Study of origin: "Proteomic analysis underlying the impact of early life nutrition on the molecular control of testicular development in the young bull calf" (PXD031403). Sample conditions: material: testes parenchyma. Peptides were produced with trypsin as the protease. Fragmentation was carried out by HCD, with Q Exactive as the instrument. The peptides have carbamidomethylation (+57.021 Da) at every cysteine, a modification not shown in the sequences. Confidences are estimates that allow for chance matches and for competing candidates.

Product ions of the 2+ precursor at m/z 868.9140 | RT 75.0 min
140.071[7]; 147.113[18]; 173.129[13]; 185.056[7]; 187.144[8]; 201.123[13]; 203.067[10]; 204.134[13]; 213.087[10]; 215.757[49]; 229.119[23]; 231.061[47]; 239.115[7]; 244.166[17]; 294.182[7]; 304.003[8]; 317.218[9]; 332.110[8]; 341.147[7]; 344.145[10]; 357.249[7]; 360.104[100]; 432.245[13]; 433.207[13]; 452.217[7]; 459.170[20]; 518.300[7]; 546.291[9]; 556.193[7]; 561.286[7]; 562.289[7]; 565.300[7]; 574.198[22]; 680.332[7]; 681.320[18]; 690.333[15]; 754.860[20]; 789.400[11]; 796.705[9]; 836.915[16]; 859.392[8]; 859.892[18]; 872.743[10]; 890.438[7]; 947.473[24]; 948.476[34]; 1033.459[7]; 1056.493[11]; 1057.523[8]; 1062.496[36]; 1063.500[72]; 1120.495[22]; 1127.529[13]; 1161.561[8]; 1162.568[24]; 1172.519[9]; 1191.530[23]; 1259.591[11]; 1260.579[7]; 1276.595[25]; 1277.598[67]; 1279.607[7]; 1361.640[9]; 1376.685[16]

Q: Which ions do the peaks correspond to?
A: y1 +K (147.113) | y4 +SM(+15.99)A (452.217) | y5 +L (565.300) | y6 +D (680.332) | y9 +SEH (1033.459) | y10 +S (1120.495) | y11 +A (1191.530) | y13 +GL (1361.640) | y13^2 (681.320) | y14^2 +F (754.860) | b2 +DL (229.119) | b4 +FG (433.207) | b5 +L (546.291) | b11 (1172.519) | y10-64 (1056.493) | y11-64 (1127.529) | a2 (201.123) | a5 (518.300) | prec-64^2 (836.915)

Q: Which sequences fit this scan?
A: {"DLFGLASSEHDLSM(+15.99)AK": 0.99}